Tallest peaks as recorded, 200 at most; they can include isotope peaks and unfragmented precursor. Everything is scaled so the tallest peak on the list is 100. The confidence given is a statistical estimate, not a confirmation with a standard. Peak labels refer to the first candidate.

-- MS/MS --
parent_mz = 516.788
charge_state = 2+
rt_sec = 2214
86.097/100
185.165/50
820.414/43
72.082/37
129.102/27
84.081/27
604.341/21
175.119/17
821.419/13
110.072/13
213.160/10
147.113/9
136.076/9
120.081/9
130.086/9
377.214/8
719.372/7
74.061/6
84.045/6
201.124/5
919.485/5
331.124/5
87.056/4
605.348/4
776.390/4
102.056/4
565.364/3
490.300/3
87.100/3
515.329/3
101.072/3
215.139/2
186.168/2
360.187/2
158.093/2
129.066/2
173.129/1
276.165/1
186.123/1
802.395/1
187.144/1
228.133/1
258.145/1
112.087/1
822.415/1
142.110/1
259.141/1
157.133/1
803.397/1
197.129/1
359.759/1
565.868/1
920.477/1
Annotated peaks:
175.119	y1 +R
276.165	y2 +T
377.214	y3 +T
490.300	y4 +I
604.341	y5 +N
719.372	y6 +D
360.187	y6²⁺
820.414	y7 +T
919.485	y8 +V
213.160	b2 +LV
158.093	y1-NH3
259.141	y2-NH3
185.165	a2
173.129	int(VT-CO)
187.144	int(IT-CO)
197.129	int(IT-H2O)
201.124	int(VT)
215.139	int(IT)
228.133	int(NI)
331.124	int(TDN)
72.082	immonium V
74.061	immonium T
86.097	immonium L/I
87.056	immonium N
112.087	immonium R-NH3
87.100	immonium L/I iso1
186.168	a2 iso1
605.348	y5 iso1
821.419	y7 iso1
822.415	y7 iso2
Leading candidate: LVTDNITTR (99%)
Modifications: none | Elemental formula: C43H77N13O16 | Intensity explained: 73% | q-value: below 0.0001 | Neutral mass: 1031.561 Da

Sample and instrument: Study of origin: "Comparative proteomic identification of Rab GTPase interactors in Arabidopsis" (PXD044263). This sample is of Arabidopsis thaliana origin. Experimental condition: strain: Col-0; material: roots; treatment: naphthyl acetic acid; dose: 5 µM; time: 3 days after treatment (17 days growth); medium: 0.3x Murashige and Skoog, 1% sucrose, liquid; extract: anti-GFP co-immunoprecipitation of crosslinked microsomes. Enzyme used for proteolysis: trypsin. Acquisition was done on Q Exactive.